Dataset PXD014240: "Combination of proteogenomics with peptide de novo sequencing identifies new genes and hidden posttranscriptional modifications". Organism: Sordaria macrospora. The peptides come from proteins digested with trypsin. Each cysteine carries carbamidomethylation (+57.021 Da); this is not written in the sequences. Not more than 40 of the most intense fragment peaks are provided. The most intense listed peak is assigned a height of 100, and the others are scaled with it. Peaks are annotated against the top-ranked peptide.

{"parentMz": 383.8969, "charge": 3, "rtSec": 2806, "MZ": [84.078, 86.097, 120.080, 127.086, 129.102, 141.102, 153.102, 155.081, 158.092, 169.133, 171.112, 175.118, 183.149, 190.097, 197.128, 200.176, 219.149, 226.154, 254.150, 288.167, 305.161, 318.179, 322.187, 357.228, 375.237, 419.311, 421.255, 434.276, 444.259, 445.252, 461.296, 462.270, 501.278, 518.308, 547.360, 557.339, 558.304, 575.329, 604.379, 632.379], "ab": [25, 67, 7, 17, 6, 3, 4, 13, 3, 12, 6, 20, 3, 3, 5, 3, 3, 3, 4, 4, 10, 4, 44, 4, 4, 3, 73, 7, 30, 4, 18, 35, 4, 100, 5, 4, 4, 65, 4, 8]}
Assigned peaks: {"L/I immonium": 86.10, "F immonium": 120.08, "internal GP-CO": 127.09, "internal GP": 155.08, "y1-NH3": 158.09, "internal PV-CO": 169.13, "internal IG": 171.11, "y1": 175.12, "internal PV": 197.13, "a2": 200.18, "internal GPV": 254.15, "y5^2+": 288.17, "y2-NH3": 305.16, "y2": 322.19, "b3-H2O": 357.23, "b3": 375.24, "y3": 421.26, "a4": 434.28, "b4-H2O": 444.26, "b4": 462.27, "y4-NH3": 501.28, "y4": 518.31, "b5-H2O": 557.34, "y5-NH3": 558.30, "y5": 575.33, "a6": 604.38, "b6": 632.38}
Candidate sequences:
- KVFSIGPVFR (very high, 99%)
PTMs: none; Calculated monoisotopic mass: 1148.6706 Da; Bonds covered: 7 of 9; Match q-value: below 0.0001; Protein: Aspartate--tRNA ligase, cytoplasmic (SMACR_00193, A0A8S9A0Y6); Position in protein: 342-351; Species: Sordaria macrospora; Precursor neutral mass: 1148.669 Da; Order taken from the database: K1-F3